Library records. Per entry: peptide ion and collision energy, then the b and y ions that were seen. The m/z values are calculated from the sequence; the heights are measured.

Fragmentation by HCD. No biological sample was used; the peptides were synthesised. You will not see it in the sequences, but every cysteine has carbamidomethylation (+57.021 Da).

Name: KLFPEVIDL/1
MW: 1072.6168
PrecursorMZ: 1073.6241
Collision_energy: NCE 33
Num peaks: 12
242.186 90 b2
247.129 70 y2
360.213 70 y3
389.255 579 b3
459.281 70 y4
486.307 90 b4
615.350 280 b5
685.377 999 y6
714.419 609 b6
827.503 490 b7
832.445 310 y7
942.529 330 b8

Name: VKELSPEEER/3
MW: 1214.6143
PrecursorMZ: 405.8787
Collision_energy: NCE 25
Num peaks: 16
175.119 50 y1
228.171 30 b2
279.168 40 b5^2
304.162 130 y2
327.695 60 b6^2
330.153 999 y5^2
357.213 30 b3
373.669 60 y6^2
392.216 10 b7^2
433.204 380 y3
470.297 40 b4
557.329 150 b5
558.780 120 y9^2
562.247 280 y4
659.299 330 y5
746.332 20 y6

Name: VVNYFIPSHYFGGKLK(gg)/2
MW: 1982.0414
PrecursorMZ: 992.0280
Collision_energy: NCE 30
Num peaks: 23
199.144 50 b2
261.156 20 y1
313.187 220 b3
476.250 140 b4
502.335 20 y3
532.288 20 y8^2
559.356 20 y4
616.378 60 y5
623.319 150 b5
624.330 160 y10^2
680.872 50 y11^2
736.403 40 b6
754.406 30 y12^2
763.446 90 y6
835.938 30 y13^2
892.960 110 y14^2
926.509 100 y7
1063.568 70 y8
1150.600 40 y9
1247.653 999 y10
1360.737 120 y11
1507.806 80 y12
1784.912 30 y14

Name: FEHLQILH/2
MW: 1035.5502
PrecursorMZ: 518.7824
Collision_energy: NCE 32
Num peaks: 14
156.077 999 y1
269.161 80 y2
277.118 10 b2
380.727 170 y6^2
382.245 20 y3
414.177 100 b3
445.248 20 y7^2
510.303 50 y4
527.261 40 b4
623.388 60 y5
655.320 90 b5
760.446 40 y6
768.404 70 b6
881.488 120 b7

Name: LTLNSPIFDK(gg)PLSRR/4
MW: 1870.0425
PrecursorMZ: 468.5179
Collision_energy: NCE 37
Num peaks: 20
175.119 140 y1
215.139 140 b2
314.698 80 y5^2
418.252 20 y3
435.767 999 y6^2
442.266 20 b4
448.258 20 y10^3
493.281 230 y7^2
529.298 80 b5
531.336 10 y4
566.815 809 y8^2
623.357 210 y9^2
626.351 20 b6
628.389 90 y5
671.883 230 y10^2
715.399 140 y11^2
772.421 190 y12^2
870.527 40 y6
985.554 10 y7
1132.622 10 y8

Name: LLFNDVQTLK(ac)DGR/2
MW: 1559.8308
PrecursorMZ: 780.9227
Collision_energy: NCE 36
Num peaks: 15
175.119 120 y1
227.175 569 b2
232.140 879 y2
347.167 250 y3
374.244 40 b3
517.273 340 y4
603.314 40 b5
630.357 320 y5
731.405 719 y6
859.463 999 y7
958.532 689 y8
1073.559 480 y9
1187.601 639 y10
1334.670 480 y11
1447.754 30 y12

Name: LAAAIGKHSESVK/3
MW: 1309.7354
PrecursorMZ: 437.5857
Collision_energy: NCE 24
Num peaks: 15
147.113 30 y1
185.128 210 b2
256.166 40 b3
327.203 30 b4
333.213 20 y3
343.677 20 y6^2
407.725 10 y7^2
436.235 60 y8^2
492.777 120 y9^2
528.296 180 y10^2
549.288 30 y5
563.814 999 y11^2
599.333 639 y12^2
686.347 60 y6
871.463 60 y8

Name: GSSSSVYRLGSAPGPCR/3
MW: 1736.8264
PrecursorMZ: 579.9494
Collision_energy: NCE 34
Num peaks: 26
145.061 140 b2
168.078 10 y2^2
175.119 140 y1
216.605 30 y3^2
293.642 569 y5^2
319.125 10 b4
335.150 40 y2
432.202 130 y3
489.224 290 y4
535.780 100 y10^2
541.267 10 b11^2
586.277 929 y5
617.311 679 y11^2
657.314 70 y6
666.846 569 y12^2
702.349 20 b15^2
710.362 999 y13^2
744.346 90 y7
753.878 769 y14^2
797.394 599 y15^2
801.367 150 y8
824.390 20 b8
914.451 110 y9
937.474 20 b9
1081.527 20 b11
1152.564 40 b12